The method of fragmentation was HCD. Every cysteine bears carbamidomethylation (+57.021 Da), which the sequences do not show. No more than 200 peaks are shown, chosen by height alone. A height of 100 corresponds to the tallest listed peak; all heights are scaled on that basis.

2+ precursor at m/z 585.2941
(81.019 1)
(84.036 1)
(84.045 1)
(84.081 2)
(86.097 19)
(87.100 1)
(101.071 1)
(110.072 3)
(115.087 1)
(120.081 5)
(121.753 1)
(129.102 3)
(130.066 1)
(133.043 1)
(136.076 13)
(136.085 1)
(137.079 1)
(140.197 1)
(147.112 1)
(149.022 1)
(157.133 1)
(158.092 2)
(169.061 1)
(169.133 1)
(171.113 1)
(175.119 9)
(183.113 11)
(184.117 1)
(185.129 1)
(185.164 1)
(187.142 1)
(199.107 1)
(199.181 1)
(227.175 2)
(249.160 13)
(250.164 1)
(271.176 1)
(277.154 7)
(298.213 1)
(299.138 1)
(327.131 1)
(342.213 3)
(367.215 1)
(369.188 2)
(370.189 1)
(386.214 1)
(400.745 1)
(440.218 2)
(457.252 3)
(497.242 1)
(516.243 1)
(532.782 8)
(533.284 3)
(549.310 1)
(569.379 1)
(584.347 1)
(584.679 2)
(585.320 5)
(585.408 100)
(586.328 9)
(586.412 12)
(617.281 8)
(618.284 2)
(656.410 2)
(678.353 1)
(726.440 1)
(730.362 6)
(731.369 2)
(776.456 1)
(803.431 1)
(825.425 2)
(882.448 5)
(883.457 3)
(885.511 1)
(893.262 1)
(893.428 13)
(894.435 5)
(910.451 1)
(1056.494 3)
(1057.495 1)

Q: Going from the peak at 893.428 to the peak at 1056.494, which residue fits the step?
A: The spacing comes out at 163.066. That corresponds to tyrosine (Y), residue mass 163.063.

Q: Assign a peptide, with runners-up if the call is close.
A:
* IYYLCAPNR	secure, 99%

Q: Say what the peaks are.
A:
mz,ion
86.097,Imm-L/I
87.100,Imm-L/I isotope
133.043,Imm-C(cam)
136.076,Imm-Y
137.079,Imm-Y isotope
158.092,y1-NH3
175.119,y1
249.160,a2
250.164,a2 isotope
277.154,b2
299.138,internal YY-CO
327.131,internal YY
369.188,y3-NH3
370.189,y3-NH3 isotope
386.214,y3
440.218,b3
457.252,y4
617.281,y5
618.284,y5 isotope
730.362,y6
731.369,y6 isotope
893.428,y7
894.435,y7 isotope
1056.494,y8
1057.495,y8 isotope

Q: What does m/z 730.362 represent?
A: Identity of m/z 730.362: y6 - the last 6 residues (LCAPNR), charge 1+.

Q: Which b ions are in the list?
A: b2 and b3.